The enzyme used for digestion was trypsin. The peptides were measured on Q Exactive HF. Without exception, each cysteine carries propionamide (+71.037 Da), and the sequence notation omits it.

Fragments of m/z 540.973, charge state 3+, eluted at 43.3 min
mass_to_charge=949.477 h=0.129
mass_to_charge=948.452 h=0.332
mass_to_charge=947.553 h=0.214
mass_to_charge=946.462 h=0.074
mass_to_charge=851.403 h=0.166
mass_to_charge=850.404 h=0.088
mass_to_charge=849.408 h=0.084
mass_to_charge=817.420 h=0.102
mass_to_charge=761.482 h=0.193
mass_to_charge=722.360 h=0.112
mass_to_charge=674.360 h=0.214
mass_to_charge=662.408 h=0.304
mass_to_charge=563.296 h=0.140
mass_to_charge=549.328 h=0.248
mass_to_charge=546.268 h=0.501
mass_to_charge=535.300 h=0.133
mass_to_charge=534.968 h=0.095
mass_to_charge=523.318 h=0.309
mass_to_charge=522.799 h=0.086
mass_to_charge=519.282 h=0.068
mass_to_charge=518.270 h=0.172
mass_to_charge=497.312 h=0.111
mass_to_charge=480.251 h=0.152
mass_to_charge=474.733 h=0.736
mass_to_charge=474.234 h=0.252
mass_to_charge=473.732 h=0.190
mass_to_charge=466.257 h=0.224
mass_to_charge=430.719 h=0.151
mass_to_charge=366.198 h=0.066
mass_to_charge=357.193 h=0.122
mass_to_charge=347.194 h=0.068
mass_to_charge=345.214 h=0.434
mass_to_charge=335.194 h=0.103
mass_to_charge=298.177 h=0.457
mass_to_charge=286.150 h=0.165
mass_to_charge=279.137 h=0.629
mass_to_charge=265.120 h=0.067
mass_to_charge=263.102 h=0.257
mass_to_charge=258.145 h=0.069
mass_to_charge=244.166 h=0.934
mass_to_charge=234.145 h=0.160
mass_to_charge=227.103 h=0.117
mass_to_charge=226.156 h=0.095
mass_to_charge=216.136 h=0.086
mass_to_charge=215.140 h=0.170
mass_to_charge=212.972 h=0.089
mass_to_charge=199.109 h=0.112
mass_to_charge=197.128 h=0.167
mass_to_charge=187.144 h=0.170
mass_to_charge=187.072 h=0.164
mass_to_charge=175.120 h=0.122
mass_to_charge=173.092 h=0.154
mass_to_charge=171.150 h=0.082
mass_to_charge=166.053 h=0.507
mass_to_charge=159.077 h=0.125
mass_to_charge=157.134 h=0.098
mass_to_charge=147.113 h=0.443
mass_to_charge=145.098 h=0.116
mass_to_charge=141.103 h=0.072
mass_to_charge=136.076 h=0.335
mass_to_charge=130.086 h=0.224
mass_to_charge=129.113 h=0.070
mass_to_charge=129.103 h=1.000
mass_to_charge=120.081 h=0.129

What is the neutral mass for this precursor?
A neutral mass of 1619.897 Da follows from (m/z − 1.00728) × 3.

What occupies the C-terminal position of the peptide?
K, that is, lysine.

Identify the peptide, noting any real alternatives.
REPYKGEVITLTSK 0.90

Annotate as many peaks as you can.
- y1-H2O+, 129.103
- a1+, 129.113
- y1-NH3+, 130.086
- Y immonium, 136.076
- y1+, 147.113
- y2-H2O+, 216.136
- y2+, 234.145
- b4-NH3++, 265.120
- b2+, 286.150
- y3+, 335.194
- b6-H2O++, 357.193
- b6++, 366.198
- b7++, 430.719
- b8++, 480.251
- a4+, 518.270
- p-H2O+++, 534.968
- p-NH3+++, 535.300
- b4+, 546.268
- y5+, 549.328
- y6+, 662.408
- b5+, 674.360
- y7+, 761.482
- y9+, 947.553

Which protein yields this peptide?
Dihydropyrimidinase (DPYS, E1BFN6), residues 527 to 540.

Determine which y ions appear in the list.
y1, y2, y3, y5, y6, y7 and y9.

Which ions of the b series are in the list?
b2, b4, b5, b6, b7 and b8.

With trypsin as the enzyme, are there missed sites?
The number of missed sites is 2: after R1 and K5.